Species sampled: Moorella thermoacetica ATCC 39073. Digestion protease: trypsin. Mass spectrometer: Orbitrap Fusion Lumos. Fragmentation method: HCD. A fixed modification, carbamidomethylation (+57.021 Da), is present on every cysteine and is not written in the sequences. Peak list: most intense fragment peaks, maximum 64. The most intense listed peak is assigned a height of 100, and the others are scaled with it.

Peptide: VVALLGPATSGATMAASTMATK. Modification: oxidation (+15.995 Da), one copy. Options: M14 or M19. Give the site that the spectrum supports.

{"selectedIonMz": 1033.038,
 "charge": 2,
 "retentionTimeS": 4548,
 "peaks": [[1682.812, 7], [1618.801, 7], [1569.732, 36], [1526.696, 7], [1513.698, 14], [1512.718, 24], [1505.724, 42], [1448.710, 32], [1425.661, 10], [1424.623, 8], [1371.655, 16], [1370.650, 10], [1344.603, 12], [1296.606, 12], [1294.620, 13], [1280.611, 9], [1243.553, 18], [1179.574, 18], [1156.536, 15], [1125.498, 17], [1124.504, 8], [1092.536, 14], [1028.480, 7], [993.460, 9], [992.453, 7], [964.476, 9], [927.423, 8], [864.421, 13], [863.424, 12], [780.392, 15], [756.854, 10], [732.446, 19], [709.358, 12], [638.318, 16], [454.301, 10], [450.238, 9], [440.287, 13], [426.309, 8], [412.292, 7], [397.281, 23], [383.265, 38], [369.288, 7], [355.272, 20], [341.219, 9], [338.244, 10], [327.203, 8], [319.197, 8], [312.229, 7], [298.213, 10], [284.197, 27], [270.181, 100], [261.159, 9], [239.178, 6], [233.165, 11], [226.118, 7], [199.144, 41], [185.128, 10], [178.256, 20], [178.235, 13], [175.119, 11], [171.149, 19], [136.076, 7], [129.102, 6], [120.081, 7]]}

The signal assigned to y6 at 638.318, y7 at 709.358 and y8 at 780.392 is compatible with M14 and not with M19. The residue carrying it is M14: VVALLGPATSGATM[+15.9949]AASTMATK.

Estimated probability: 99%
Peaks accounted for: y3 (319.20); y4 (450.24); y6 (638.32); y7 (709.36); y8 (780.39); y9 (927.42); y10 (1028.48); y12 (1156.54); y13 (1243.55); y14 (1344.60); y16 (1512.72); y16^2 (756.85); y17 (1569.73); y18 (1682.81); b2 (199.14); b3 (270.18); b4 (383.27); y1-H2O (129.10); y9-CH4SO (863.42); y10-CH4SO (964.48); y12-CH4SO (1092.54); y13-CH4SO (1179.57); y14-CH4SO (1280.61); y16-CH4SO (1448.71); y17-CH4SO (1505.72); y18-CH4SO (1618.80); a2 (171.15); a4 (355.27); internal AL (185.13); internal GPA (226.12); internal VAL (284.20); internal ALL (298.21); internal VALL (397.28); y9-CH4SO isotope (864.42)